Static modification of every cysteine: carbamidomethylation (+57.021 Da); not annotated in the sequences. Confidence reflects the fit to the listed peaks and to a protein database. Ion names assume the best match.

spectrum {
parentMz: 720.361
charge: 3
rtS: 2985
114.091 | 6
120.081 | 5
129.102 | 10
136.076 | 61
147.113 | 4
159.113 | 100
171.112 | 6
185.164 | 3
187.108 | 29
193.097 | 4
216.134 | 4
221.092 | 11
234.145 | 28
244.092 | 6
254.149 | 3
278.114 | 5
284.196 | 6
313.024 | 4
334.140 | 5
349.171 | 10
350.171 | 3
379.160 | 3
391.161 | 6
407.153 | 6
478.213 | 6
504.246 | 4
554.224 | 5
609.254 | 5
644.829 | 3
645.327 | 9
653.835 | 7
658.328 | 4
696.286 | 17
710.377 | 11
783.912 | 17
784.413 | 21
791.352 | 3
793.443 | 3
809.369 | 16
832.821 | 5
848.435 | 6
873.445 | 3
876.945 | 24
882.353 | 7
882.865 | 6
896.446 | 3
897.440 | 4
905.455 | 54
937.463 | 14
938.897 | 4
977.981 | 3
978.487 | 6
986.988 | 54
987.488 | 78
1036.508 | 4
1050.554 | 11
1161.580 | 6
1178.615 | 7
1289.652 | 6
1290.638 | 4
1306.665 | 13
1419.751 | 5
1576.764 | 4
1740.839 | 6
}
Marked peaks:
immonium F	120.081
y1-H2O	129.102
immonium Y	136.076
y1	147.113
a2	159.113
b2	187.108
internal YG-CO	193.097
y2-H2O	216.134
internal YG	221.092
y2	234.145
internal GGE	244.092
internal YGG	278.114
internal GEF	334.140
y3	349.171
b3	350.171
internal GGEF	391.161
internal YGGE	407.153
y4	478.213
y5	609.254
y11-H2O^2	644.829
y11-NH3^2	645.327
y11^2	653.835
y17^3	658.328
y6	696.286
y12^2	710.377
y13^2	783.912
y13^2 M+1	784.413
y7-H2O	791.352
y7	809.369
y14^2	848.435
y15^2	876.945
y16-H2O^2	896.446
b16-NH3^2	897.440
y16^2	905.455
y8	937.463
y17-H2O^2	977.981
y17-H2O^2 M+1	978.487
y17^2	986.988
y17^2 M+1	987.488
y9	1050.554
y10-NH3	1161.580
y10	1178.615
y11	1306.665
y12	1419.751
Sequence: SVYGGEFIQQLKLSMEDSK [confident]
Mods: none; Chemical formula: C95H151N23O32S; Theoretical neutral mass: 2158.0616 Da; Bond coverage: 17 of 18; Order not fixed by the main ion series: S1-V2

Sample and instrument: Sample: Homo sapiens. Enzymatic digestion was performed using trypsin. Fragmentation type: HCD.